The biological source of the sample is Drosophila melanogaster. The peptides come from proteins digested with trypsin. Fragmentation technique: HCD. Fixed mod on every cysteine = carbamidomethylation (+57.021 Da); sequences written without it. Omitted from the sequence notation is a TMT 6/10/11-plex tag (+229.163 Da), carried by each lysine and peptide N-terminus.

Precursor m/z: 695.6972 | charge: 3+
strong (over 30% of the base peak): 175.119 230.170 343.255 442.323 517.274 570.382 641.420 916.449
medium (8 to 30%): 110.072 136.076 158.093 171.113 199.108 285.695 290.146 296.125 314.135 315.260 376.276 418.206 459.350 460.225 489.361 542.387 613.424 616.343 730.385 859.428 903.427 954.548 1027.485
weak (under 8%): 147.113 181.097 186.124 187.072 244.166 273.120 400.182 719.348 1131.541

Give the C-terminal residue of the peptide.
Arginine, symbol R.

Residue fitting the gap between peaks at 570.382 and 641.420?
Gap of 71.038 observed, consistent with residue mass 71.037 for alanine (A).

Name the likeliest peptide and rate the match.
LVQAPTDSQGENVVQDR
Certainty: firm, 99%

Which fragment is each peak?
y1 175.119, y2 290.146, y3 418.206, y4 517.274, y5 616.343, y6 730.385, y7 859.428, y8 916.449, y10 1131.541, b1 343.255, b2 442.323, b3 570.382, b4 641.420, b7 954.548, y1-NH3 158.093, y2-NH3 273.120, y9-NH3 1027.485, a1 315.260, a3 542.387, a4 613.424, internal-PT-CO 171.113, internal-PT-H2O 181.097, internal-GE 187.072, internal-PT 199.108, internal-PTD-H2O 296.125, internal-PTD 314.135, internal-GENV 400.182, tag ion 230.170

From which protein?
Kinesin-like protein (pav, Q8SXT9), residues 321 to 337.

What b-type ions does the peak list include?
b1, b2, b3, b4 and b7.

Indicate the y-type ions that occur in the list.
y1, y2, y3, y4, y5, y6, y7, y8 and y10.